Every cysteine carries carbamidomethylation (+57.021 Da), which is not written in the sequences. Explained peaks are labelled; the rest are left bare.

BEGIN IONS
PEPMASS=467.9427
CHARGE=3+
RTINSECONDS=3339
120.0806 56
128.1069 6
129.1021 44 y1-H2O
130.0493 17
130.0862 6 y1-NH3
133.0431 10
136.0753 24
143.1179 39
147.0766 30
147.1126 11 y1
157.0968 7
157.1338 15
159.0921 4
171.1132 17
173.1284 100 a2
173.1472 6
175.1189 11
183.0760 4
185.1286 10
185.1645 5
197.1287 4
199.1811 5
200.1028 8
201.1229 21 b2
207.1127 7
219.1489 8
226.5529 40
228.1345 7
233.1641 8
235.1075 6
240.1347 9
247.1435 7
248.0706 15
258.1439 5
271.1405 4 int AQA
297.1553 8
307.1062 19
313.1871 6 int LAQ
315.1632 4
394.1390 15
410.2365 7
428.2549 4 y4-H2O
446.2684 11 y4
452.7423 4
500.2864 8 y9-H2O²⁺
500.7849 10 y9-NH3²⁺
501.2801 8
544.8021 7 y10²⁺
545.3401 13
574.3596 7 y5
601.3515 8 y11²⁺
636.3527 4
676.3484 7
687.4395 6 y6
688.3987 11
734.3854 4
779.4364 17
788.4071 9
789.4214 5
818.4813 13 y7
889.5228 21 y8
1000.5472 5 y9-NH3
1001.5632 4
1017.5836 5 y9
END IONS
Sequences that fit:
* TVLAQAMIKEGLK (prob. 99%)
Molecular formula: C62H112N16O18S
Mass error: +0.1 ppm
Matched intensity: 36%
Backbone bonds with an ion: 9 of 12
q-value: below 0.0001
Measured neutral mass: 1400.806 Da
Termini: one end was not made by the enzyme
Residues whose order the peaks leave open: T1-V2, E10-L12

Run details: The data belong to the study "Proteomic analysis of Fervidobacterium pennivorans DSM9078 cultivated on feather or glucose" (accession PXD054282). Sample: Fervidobacterium pennivorans DSM 9078. Sample details: strain: DSM 9078; genome: CP003260. Digest: trypsin. The instrument in this experiment was Orbitrap Exploris 480.